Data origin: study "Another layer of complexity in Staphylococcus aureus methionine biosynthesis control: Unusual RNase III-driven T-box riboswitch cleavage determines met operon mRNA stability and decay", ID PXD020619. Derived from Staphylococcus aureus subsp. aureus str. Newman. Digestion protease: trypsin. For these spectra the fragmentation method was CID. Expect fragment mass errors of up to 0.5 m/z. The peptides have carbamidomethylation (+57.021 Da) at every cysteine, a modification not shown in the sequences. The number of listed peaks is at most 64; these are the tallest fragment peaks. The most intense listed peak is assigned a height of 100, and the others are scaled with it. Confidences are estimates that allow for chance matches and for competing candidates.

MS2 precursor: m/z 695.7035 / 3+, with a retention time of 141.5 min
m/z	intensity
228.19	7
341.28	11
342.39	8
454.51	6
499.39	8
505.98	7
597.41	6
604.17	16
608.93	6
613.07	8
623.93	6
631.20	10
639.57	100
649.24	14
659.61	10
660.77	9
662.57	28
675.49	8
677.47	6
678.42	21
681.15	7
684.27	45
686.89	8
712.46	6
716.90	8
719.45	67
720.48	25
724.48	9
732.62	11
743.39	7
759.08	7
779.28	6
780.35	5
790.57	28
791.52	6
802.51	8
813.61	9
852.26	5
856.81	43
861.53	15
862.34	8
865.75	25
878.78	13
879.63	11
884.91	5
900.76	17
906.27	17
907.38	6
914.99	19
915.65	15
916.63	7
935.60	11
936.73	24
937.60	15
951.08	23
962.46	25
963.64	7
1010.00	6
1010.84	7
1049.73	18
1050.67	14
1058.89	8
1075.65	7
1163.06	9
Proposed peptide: NAAVGDALANILTAAGYNVTR[Label:13C(6)15N(4)]
Confidence in the match: very strong
Alternatives: none close
Modifications: a heavy SILAC label on R21
Elemental formula: C83[13C]6H147N23[15N]4O30
Mass error: -0.2 ppm
Bond coverage: 10 of 20
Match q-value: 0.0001
Organism: Staphylococcus aureus
Precursor neutral mass: 2084.089 Da
Ion assignments: 499.39 is y_4; 505.98 is b_11++; 604.17 is b_13-H2O++; 613.07 is b_13++; 639.57 is b_14-H2O++; 662.57 is y_5; 684.27 is b_15++; 719.45 is y_6; 720.48 is y_6 13C; 790.57 is y_7; 791.52 is y_7 13C; 856.81 is y_17-H2O++; 861.53 is y_8; 862.34 is y_8 13C; 865.75 is y_17++; 900.76 is b_19++; 906.27 is y_18-H2O++; 914.99 is y_18++; 962.46 is y_9; 963.64 is y_9 13C; 1075.65 is y_10